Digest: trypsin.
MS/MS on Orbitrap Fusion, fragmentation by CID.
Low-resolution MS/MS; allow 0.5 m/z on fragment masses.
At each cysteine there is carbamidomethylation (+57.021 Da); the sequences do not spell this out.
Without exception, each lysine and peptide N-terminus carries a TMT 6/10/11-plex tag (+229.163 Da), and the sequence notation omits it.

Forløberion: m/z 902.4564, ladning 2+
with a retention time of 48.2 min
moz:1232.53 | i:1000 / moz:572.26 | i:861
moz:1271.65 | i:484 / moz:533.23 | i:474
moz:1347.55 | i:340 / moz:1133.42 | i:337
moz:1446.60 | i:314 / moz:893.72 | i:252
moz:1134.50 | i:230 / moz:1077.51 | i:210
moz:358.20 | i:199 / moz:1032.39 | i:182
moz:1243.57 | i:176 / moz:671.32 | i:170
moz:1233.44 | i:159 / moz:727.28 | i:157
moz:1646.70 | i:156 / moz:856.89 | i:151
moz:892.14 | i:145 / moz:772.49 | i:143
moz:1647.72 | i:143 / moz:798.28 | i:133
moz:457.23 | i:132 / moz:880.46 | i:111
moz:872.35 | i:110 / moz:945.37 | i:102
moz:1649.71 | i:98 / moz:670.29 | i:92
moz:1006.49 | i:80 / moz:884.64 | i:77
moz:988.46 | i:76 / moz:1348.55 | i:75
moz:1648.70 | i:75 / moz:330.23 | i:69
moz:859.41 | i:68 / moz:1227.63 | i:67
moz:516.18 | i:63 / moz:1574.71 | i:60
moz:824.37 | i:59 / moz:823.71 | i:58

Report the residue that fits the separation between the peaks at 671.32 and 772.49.
The two peaks differ by 101.17; this matches threonine (T), residue mass 101.05.

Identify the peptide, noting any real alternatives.
#1 QVDVTSFAGHPCTR - confident

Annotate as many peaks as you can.
a1: 330.23
b1: 358.20
b2: 457.23
y4-NH3: 516.18
y4: 533.23
b3: 572.26
y5: 670.29
b4: 671.32
y6: 727.28
b5: 772.49
y7: 798.28
b6: 859.41
parent-H2O^2: 893.72
y8: 945.37
b7-H2O: 988.46
b7: 1006.49
y9: 1032.39
b8: 1077.51
y10: 1133.42
y11: 1232.53
y11 13C: 1233.44
a10: 1243.57
b10: 1271.65
y12: 1347.55
y12 13C: 1348.55
y13: 1446.60

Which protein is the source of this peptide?
Agrin (AGRN, O00468), residues 1811 to 1824.

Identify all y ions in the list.
y4, y5, y6, y7, y8, y9, y10, y11, y12 and y13.

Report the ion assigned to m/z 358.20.
What appears at m/z 358.20 is b1, namely the first residue (Q), charge 1+.

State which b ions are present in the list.
b1, b2, b3, b4, b5, b6, b7, b8 and b10.